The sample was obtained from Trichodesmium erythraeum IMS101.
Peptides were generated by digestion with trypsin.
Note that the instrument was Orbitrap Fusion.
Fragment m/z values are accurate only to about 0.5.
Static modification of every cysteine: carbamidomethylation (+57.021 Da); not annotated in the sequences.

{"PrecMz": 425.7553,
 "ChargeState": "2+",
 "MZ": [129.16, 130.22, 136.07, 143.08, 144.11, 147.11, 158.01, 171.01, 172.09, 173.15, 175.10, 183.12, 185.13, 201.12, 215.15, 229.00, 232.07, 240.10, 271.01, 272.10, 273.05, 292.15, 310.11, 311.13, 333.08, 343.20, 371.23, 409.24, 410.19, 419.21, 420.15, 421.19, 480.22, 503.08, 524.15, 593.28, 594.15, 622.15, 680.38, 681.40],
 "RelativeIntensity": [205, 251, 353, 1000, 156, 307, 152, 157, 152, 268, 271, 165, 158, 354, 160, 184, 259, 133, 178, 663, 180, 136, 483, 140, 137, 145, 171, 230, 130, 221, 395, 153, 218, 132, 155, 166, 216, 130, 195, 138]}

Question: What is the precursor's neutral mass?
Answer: The expression (m/z − 1.00728) × 2 evaluates to 849.496 Da.

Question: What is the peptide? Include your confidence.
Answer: GLSLAVYK
P(correct): 0.99
Runners-up: n/a

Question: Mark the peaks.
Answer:
mz,ion
147.11,y1
310.11,y2
409.24,y3
480.22,y4
593.28,y5
680.38,y6
171.01,b2
371.23,b4
129.16,y1-H2O
292.15,y2-H2O
240.10,b3-H2O
143.08,a2
343.20,a4
136.07,Y immonium

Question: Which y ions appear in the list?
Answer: y1, y2, y3, y4, y5 and y6.

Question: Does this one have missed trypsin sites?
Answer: The peptide contains none.

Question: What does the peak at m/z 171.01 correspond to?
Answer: At m/z 171.01: b2, corresponding to the first 2 residues (GL), charge 1+.

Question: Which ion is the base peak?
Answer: That peak, m/z 143.08, is a2: the first 2 residues (GL), charge 1+, minus CO.